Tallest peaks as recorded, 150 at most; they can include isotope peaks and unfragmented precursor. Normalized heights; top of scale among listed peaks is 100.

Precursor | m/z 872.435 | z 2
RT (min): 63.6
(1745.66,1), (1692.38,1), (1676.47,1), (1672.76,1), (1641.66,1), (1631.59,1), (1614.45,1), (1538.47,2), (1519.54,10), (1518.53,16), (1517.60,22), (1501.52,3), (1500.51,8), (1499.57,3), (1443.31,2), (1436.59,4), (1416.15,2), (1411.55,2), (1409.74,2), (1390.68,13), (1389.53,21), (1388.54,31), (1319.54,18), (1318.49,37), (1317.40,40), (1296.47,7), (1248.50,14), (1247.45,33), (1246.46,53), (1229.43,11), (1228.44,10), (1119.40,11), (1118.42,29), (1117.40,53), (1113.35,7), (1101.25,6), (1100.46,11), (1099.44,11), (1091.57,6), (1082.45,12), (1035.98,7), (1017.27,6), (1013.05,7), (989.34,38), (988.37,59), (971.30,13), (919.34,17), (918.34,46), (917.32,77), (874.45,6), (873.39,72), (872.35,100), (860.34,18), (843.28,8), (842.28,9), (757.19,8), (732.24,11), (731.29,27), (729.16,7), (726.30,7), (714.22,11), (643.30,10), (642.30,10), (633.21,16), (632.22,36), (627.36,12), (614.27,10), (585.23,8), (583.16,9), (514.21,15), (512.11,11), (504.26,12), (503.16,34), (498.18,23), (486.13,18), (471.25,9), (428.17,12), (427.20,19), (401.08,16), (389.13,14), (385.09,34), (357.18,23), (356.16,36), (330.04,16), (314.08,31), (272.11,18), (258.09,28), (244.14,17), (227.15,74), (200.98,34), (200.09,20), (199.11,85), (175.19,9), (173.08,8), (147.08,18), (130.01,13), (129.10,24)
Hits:
1) LLEAAEEAGEVENIEK (99%)
Modifications: none | Elemental formula: C74H122N18O30 | Precursor neutral mass: 1742.855 Da
Fragment ions:
147.08 y1+
199.11 a2+
227.15 b2+
356.16 b3+
389.13 y3+
427.20 b4+
486.13 y4-NH3+
498.18 b5+
503.16 y4+
504.26 y4+ 13C
614.27 y5-H2O+
627.36 b6+
632.22 y5+
633.21 y5+ 13C
714.22 y6-NH3+
731.29 y6+
732.24 y6+ 13C
842.28 y7-H2O+
860.34 y7+
917.32 y8+
918.34 y8+ 13C
971.30 y9-NH3+
988.37 y9+
989.34 y9+ 13C
1099.44 y10-H2O+
1100.46 y10-NH3+
1117.40 y10+
1118.42 y10+ 13C
1228.44 y11-H2O+
1229.43 y11-NH3+
1246.46 y11+
1247.45 y11+ 13C
1317.40 y12+
1318.49 y12+ 13C
1388.54 y13+
1389.53 y13+ 13C
1499.57 y14-H2O+
1500.51 y14-NH3+
1501.52 y14-NH3+ 13C
1517.60 y14+
1518.53 y14+ 13C

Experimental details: The analysed material came from Xenopus laevis. Sample details: material: egg extract; extract: biotinylated H3.3 N-terminal tail peptide pull-down, streptavidin beads. Protease: trypsin. Fragment spectra were generated by HCD and measured on Orbitrap Fusion. Low-resolution MS/MS; allow 0.5 m/z on fragment masses.